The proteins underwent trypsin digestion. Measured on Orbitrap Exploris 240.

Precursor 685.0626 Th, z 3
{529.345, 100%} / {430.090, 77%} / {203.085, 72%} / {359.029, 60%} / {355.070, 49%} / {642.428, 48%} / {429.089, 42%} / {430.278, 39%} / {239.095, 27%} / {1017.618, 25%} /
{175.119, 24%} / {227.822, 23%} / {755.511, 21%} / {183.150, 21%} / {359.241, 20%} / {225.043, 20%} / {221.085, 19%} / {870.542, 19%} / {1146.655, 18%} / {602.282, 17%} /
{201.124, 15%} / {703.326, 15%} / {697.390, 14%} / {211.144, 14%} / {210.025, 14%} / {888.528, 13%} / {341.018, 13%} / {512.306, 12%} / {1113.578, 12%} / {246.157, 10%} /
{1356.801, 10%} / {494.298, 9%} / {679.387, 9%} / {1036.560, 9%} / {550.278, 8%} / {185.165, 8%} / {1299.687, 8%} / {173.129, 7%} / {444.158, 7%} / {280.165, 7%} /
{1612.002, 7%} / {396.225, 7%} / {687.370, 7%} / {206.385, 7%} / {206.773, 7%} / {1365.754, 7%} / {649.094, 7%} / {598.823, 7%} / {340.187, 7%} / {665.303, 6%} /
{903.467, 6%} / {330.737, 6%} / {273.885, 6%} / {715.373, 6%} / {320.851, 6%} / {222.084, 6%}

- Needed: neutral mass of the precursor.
  Multiplying (m/z − 1.00728) by 3 gives a neutral mass of 2052.166 Da.

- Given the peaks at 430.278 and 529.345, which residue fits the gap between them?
  Observed difference: 99.067. Matching residue: valine (V). Residue mass: 99.068.

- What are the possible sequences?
  1. GGAPISLTPLEFDLLVALAR (confident, 99%)

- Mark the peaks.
  529.345 → y(5)
642.428 → y(6)
430.278 → y(4)
1017.618 → y(9)
175.119 → y(1)
755.511 → y(7)
359.241 → y(3)
870.542 → y(8)
1146.655 → y(10)
602.282 → int PLEFD
697.390 → b(8)
512.306 → int PISLT
246.157 → y(2)
1356.801 → y(12)
679.387 → precursor-17^3+
1036.560 → b(11)
396.225 → b(5)
340.187 → int PLE

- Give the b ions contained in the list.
  b5, b8 and b11.